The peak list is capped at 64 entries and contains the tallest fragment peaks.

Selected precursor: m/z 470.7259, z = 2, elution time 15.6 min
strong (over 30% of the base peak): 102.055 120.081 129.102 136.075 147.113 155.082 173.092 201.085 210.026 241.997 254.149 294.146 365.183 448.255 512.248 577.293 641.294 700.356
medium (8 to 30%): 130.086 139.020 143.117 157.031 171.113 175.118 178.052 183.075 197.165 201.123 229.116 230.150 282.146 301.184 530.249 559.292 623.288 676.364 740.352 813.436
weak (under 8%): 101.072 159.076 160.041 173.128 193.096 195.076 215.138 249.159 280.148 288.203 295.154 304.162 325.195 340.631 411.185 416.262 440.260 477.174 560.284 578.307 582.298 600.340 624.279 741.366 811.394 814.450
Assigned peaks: 147.113 is y1 | 294.146 is y2 | 365.183 is y3 | 512.248 is y4 | 641.294 is y5 | 740.352 is y6 | 811.394 is y7 | 201.085 is b2 | 129.102 is y1-H2O | 130.086 is y1-NH3 | 230.150 is y2-CH4SO | 301.184 is y3-CH4SO | 448.255 is y4-CH4SO | 577.293 is y5-CH4SO | 623.288 is y5-H2O | 676.364 is y6-CH4SO | 183.075 is b2-H2O | 282.146 is b3-H2O | 411.185 is b4-H2O | 102.055 is a1 | 173.092 is a2 | 143.117 is internal AV-CO | 171.113 is internal AV | 201.123 is internal VE-CO | 229.116 is internal VE | 120.081 is immonium F
Candidate peptides:
  EAVEFAM(ox)K | 0.99
PTMs: oxidation on M7
Elemental formula: C41H65N9O14S
Theoretical neutral mass: 939.4372 Da
Explained intensity: 65%
Bonds covered: 7 of 7
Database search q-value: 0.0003
Protein: Aspartyl/glutamyl-tRNA(Asn/Gln) amidotransferase subunit B (gatB, O30509)
Taxon: Bacillus subtilis
Neutral mass: 939.437 Da
Order not shown by the fragments: none

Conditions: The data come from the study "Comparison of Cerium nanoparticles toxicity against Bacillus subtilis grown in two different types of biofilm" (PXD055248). Species sampled: Bacillus subtilis. Sample details: strain: NCIB3610. Proteins were digested with trypsin. MS used: Q Exactive.